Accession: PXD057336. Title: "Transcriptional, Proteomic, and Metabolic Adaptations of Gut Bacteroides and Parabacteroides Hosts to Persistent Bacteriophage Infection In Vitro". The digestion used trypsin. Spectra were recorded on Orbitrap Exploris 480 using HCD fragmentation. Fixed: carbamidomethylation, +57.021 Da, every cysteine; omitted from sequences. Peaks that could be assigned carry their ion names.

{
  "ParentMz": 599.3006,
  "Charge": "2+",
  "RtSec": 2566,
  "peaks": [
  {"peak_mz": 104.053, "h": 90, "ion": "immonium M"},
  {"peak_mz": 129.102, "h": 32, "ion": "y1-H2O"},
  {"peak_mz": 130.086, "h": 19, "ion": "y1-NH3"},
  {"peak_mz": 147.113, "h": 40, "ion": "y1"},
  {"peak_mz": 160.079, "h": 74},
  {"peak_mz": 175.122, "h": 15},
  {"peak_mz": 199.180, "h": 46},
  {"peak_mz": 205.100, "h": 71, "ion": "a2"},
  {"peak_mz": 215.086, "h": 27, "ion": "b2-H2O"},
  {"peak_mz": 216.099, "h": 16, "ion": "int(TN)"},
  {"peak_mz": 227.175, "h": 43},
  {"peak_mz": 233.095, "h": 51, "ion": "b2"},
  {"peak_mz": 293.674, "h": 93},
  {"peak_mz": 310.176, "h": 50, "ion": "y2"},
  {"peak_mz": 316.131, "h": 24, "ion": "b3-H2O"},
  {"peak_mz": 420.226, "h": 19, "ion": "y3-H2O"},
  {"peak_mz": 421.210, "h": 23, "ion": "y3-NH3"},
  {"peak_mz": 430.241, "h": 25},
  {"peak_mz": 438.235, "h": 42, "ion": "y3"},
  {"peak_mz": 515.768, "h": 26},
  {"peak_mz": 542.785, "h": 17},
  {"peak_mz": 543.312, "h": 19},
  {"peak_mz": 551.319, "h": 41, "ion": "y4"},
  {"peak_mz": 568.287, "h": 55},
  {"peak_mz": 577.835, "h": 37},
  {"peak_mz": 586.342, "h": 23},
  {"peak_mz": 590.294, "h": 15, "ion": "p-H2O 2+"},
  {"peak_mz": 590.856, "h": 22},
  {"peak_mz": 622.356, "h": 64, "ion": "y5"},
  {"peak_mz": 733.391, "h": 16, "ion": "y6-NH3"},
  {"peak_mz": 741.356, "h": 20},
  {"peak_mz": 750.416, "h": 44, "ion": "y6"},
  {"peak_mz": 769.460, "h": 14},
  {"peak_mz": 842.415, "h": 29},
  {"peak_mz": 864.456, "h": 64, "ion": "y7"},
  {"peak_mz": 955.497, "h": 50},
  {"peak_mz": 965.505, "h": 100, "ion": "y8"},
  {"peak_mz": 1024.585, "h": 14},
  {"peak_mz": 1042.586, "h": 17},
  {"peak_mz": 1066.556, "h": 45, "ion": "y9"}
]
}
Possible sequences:
1. MTTNQAIQYK - confident
Chemical formula: C51H84N14O17S
Error: +0.6 ppm
Share of listed intensity explained: 58%
Cleavages seen: 9 of 9
Observed mass: 1196.587 Da
Stretches of unproven order: none
Probable co-eluting peptide: IILTGDRPTGR, charge 2, m/z 599.85; its peaks: 227.175 b2, 430.241 y4, 586.342 y5, 769.460 b7, 1024.585 b10